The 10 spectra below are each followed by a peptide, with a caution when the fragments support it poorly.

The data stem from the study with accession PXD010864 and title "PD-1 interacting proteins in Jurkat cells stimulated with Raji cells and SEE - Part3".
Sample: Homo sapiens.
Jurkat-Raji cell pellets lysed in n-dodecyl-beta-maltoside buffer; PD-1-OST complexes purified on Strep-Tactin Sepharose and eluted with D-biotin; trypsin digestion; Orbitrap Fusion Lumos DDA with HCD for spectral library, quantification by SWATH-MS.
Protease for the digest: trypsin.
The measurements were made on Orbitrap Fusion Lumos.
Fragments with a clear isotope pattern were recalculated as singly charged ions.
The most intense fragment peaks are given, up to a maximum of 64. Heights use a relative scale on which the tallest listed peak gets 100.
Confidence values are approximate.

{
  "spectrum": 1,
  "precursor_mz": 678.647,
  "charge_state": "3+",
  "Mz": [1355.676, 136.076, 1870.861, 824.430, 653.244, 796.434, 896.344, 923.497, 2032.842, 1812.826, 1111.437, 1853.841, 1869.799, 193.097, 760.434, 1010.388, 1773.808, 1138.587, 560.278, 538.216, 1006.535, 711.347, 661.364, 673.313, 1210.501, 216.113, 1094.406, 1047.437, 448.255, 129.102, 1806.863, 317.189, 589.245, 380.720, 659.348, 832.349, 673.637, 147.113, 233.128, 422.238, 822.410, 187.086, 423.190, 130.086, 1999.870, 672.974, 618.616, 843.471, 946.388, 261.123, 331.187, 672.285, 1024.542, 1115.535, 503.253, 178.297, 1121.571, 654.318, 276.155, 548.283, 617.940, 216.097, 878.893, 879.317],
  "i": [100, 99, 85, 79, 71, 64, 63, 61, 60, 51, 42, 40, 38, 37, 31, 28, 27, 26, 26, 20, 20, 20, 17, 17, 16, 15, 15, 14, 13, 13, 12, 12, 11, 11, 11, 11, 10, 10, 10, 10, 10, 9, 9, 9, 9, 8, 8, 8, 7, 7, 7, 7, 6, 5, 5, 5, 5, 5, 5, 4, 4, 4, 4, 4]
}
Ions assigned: 147.113 y1 +K, 276.155 y2 +E, 423.190 y3 +M(ox), 538.216 y4 +D, 896.344 y6 +WD(cam), 1010.388 y7 +N, 1111.437 y8 +T, 1773.808 y14, 1870.861 y15 +P, 261.123 b2 +YP, 503.253 b4 +IE, 923.497 b8, 1024.542 b9 +T, 1138.587 b10 +N, 129.102 y1-H2O, 130.086 y1-NH3, 832.349 y6-CH4SO, 879.317 y6-NH3, 946.388 y7-CH4SO, 1047.437 y8-CH4SO, 1094.406 y8-NH3, 878.893 y14-NH3++, 1806.863 y15-CH4SO, 1853.841 y15-NH3, 1006.535 b9-H2O, 1121.571 b10-NH3, 654.318 b11-NH3++, 1869.799 b15-H2O, 233.128 a2, 672.974 p-NH3+++, 216.097 internal-TN, 136.076 imm. Y, 673.313 p-NH3+++ M+1
Best match: YPIEHGIITNWD(cam)DM(ox)EK (very weak, 25%); else anything else (moderate, 75%)

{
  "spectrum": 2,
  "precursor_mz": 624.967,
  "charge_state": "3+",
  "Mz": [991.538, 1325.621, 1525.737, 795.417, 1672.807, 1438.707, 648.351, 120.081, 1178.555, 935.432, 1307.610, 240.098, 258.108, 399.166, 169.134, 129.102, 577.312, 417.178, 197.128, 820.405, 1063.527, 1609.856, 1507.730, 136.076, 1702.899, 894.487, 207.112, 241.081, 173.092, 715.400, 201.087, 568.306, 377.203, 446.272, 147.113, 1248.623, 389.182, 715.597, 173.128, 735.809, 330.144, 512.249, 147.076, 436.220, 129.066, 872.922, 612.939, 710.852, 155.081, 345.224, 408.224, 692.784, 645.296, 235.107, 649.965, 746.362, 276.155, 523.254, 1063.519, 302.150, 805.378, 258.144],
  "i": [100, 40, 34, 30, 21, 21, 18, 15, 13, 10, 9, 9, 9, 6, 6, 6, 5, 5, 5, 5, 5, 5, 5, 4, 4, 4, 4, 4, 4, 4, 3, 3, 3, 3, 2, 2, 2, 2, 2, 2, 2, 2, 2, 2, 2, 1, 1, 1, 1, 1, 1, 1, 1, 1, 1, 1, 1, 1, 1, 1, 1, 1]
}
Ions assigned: 147.113 y1 +K, 276.155 y2 +T(fo), 377.203 y3 +T, 648.351 y6 +GTI, 820.405 y8 +GD, 935.432 y9 +D, 1063.527 y10 +K, 1178.555 y11 +D, 1325.621 y12 +F, 1438.707 y13 +L, 1525.737 y14 +S, 1672.807 y15 +F, 201.087 b2 +EA, 129.102 y1-H2O, 258.144 y2-H2O, 746.362 y7-NH3, 1307.610 y12-H2O, 710.852 y13-H2O++, 1507.730 y14-H2O, 330.144 b3-H2O, 417.178 b4-H2O, 173.092 a2, 207.112 internal-FS-CO, 235.107 internal-FS, 120.081 imm. F
Best match: EAFSLFDKDGDGTITT(fo)K (strong, 90%)
Calculated mass: 1871.8789 Da | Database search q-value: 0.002

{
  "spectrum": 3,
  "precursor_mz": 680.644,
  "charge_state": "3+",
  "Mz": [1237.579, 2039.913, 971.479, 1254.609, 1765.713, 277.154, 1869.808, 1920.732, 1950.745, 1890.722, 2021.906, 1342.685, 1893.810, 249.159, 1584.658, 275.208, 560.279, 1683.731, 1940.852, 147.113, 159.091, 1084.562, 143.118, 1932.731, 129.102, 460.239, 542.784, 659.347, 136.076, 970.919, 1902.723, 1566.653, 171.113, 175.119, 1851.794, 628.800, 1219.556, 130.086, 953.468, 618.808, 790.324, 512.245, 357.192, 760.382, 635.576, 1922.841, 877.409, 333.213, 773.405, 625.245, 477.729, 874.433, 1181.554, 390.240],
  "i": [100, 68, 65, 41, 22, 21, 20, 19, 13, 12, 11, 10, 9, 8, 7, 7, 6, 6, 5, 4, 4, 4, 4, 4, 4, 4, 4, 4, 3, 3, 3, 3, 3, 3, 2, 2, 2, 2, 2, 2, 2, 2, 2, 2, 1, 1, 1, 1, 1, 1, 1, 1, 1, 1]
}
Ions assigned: 147.113 y1 +K, 275.208 y2 +K, 1584.658 y14, 1683.731 y15 +V, 1869.808 y16 +W, 1940.852 y17 +A, 970.919 y17++, 171.113 b2 +VA, 357.192 b3 +W, 790.324 b14++, 1765.713 b16 +AD, 1893.810 b17 +K, 129.102 y1-H2O, 130.086 y1-NH3, 1566.653 y14-H2O, 1851.794 y16-H2O, 1922.841 y17-H2O, 143.118 a2, 2039.913 p, 159.091 imm. W
Best match: VAWVSHDSTVC(cam)LADADKK and a calcium ion in place of two protons (+37.947 Da), position not fixed by the fragments (weak, 40%); else anything else (weak, 60%)

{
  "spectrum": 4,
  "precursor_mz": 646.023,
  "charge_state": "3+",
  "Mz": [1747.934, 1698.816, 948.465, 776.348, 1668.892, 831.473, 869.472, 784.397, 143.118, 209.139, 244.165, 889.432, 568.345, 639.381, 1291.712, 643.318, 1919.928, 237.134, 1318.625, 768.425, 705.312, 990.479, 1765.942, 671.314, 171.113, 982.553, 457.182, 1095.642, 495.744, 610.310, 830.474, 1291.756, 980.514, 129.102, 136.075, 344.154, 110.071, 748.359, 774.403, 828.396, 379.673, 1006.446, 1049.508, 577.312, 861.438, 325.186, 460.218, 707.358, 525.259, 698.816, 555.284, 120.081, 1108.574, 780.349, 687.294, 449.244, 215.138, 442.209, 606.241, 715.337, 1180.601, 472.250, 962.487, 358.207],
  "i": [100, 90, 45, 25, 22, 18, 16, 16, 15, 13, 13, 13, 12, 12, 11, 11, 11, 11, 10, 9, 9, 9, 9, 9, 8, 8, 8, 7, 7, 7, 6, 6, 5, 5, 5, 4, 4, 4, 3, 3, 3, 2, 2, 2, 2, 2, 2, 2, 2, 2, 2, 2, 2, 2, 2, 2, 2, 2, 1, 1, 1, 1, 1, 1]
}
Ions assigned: 244.165 y2 +PK, 358.207 y3 +N, 568.345 y5 +PL, 639.381 y6 +A, 768.425 y7 +E, 869.472 y8 +T, 982.553 y9 +L, 1095.642 y10 +L, 1291.756 y12 +PV, 1668.892 y15 +EE(-h2o)H, 1765.942 y16 +P, 171.113 b2 +VA, 129.102 y1-H2O, 1747.934 y16-H2O, 143.118 a2, 325.186 internal-PLN, 671.314 internal-PEE(-h2o)HPV, 110.071 imm. H
Best match: VAPEE(-h2o)HPVLLTEAPLNPK (weak, 45%); else VAPE(-h2o)EHPVLLTEAPLNPK (weak, 45%)

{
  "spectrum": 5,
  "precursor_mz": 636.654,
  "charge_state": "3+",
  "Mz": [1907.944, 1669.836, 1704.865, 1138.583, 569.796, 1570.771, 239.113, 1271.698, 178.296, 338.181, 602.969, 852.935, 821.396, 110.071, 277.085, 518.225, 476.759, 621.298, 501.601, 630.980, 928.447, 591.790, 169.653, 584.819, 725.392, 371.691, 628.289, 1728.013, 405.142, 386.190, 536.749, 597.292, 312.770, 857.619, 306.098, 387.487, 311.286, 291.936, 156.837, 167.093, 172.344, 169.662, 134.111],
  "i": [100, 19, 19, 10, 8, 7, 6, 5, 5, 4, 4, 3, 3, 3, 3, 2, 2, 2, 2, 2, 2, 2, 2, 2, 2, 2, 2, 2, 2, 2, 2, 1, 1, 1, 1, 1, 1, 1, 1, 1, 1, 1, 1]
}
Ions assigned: 928.447 y8, 1138.583 y10 +PI, 569.796 y10++, 1570.771 y13 +TH(cam)H, 1669.836 y14 +V, 602.969 y15+++ +H, 239.113 b2 +TH, 338.181 b3 +V, 591.790 b10++, 630.980 p-NH3+++, 1907.944 p, 110.071 imm. H
Best match: THVTH(cam)HPISDHEATLR (very weak, 20%); else THVTHH(cam)PISDHEATLR (very weak, 20%); else anything else (weak, 60%)

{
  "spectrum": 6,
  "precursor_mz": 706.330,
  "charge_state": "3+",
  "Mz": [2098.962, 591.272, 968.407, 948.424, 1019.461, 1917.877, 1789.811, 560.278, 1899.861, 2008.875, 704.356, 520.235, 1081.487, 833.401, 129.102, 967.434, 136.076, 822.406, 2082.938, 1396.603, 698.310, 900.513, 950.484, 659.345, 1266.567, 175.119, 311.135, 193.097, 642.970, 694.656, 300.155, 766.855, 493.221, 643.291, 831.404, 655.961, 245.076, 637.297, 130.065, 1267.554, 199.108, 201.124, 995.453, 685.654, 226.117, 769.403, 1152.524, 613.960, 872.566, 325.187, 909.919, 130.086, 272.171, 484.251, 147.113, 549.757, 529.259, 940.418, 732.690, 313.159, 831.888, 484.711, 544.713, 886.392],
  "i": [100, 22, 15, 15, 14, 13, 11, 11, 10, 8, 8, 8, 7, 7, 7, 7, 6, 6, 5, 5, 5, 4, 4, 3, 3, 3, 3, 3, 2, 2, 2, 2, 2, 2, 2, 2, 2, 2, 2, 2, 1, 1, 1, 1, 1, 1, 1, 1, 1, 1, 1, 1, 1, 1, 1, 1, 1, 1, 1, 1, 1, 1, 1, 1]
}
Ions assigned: 147.113 y1 +K, 520.235 y5, 591.272 y6 +A, 704.356 y7 +I, 833.401 y8 +E, 948.424 y9 +D, 1019.461 y10 +A, 766.855 y14++, 1789.811 y16 +QE, 1917.877 y17 +Q, 493.221 b8++, 549.757 b9++ +L, 129.102 y1-H2O, 130.086 y1-NH3, 1899.861 y17-H2O, 311.135 b3-NH3, 968.407 b8-NH3, 484.711 b8-NH3++, 1081.487 b9-NH3, 1152.524 b10-NH3, 1266.567 b11-H2O, 1267.554 b11-NH3, 1396.603 b12-NH3, 698.310 b12-H2O++, 245.076 internal-DE, 300.155 internal-LAD
Best match: QAQQERDELADEIANSS(fo)GK (weak, 45%); else QAQQERDELADEIANS(fo)SGK (weak, 45%)

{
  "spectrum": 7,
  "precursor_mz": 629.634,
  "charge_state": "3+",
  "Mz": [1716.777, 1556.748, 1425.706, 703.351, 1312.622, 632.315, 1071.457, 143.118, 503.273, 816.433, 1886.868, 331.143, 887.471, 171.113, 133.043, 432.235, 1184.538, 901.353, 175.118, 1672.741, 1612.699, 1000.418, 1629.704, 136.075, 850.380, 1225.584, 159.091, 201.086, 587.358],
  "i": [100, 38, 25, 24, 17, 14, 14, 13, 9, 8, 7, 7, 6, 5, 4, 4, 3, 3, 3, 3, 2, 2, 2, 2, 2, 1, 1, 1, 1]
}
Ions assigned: none
Best match: not identified

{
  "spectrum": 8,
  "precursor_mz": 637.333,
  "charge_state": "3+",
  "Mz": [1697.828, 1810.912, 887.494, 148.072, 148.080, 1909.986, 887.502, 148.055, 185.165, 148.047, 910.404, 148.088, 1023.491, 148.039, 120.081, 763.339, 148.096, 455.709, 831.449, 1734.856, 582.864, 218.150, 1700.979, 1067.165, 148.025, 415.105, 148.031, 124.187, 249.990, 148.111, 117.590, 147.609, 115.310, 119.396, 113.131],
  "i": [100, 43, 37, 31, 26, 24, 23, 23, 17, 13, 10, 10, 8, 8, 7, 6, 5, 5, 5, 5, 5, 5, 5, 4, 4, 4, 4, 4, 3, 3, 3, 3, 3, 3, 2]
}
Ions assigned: 218.150 y2 +AK, 887.502 y8, 1697.828 y14, 1810.912 y15 +L, 763.339 b6, 910.404 b7 +F, 455.709 b7++, 1023.491 b8 +L, 185.165 a2, 1909.986 p, 120.081 imm. F
Best match: VLDFEHFLPMLQTVAK plus a sodium ion in place of a proton (+21.982 Da), site not determined (weak, 40%); else anything else (weak, 60%)

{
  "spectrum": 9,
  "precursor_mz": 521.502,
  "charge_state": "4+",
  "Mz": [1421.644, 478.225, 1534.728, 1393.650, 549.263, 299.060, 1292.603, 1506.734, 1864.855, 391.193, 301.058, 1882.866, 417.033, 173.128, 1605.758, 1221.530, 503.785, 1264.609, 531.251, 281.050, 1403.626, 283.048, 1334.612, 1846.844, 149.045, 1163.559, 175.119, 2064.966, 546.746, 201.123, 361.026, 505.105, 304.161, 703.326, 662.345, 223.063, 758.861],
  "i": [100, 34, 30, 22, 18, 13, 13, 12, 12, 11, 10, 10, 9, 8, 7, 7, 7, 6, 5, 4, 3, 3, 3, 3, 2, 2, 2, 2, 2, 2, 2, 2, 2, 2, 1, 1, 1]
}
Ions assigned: 175.119 y1 +R, 304.161 y2 +E, 391.193 y3 +S, 478.225 y4 +S, 549.263 y5 +A, 662.345 y6 +L, 1882.866 y16, 201.123 b2 +SL, 1163.559 b10, 1292.603 b11 +E, 1421.644 b12 +E, 1534.728 b13 +L, 1605.758 b14 +A, 531.251 y5-H2O, 1864.855 y16-H2O, 1403.626 b12-H2O, 173.128 a2, 1264.609 a11, 1393.650 a12, 1506.734 a13
Best match: SLEAEILQLQEELASSER + a calcium ion in place of two protons (+37.947 Da) (site open) (strong, 90%)

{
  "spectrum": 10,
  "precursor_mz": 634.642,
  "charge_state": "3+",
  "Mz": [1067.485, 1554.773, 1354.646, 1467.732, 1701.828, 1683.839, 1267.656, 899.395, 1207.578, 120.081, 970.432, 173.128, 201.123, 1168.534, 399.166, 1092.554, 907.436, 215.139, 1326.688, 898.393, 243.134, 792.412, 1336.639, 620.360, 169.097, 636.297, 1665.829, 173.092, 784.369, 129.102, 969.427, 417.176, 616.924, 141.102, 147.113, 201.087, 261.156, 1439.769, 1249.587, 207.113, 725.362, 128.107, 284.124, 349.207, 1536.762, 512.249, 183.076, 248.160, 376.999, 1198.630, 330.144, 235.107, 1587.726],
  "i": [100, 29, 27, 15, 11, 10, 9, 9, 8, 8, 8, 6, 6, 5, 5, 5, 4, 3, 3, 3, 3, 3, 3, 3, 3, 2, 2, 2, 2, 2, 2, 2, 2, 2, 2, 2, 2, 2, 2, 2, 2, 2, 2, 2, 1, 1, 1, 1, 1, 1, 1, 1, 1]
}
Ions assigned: 147.113 y1 +K, 248.160 y2 +T, 349.207 y3 +T, 620.360 y6 +GTI, 792.412 y8 +GD, 907.436 y9 +D, 1092.554 y10 +K(cam), 1207.578 y11 +D, 1354.646 y12 +F, 1467.732 y13 +L, 1554.773 y14 +S, 1701.828 y15 +F, 201.087 b2 +EA, 129.102 y1-H2O, 1336.639 y12-H2O, 725.362 y13-H2O++, 1536.762 y14-H2O, 183.076 b2-H2O, 330.144 b3-H2O, 417.176 b4-H2O, 173.092 a2, 173.128 internal-SL-CO, 201.123 internal-SL, 207.113 internal-FS-CO, 215.139 internal-TI, 235.107 internal-FS, 120.081 imm. F
Best match: EAFSLFDK(cam)DGDGTITTK (strong, 85%); else anything else (very weak, 15%)
Calculated mass: 1900.9054 Da | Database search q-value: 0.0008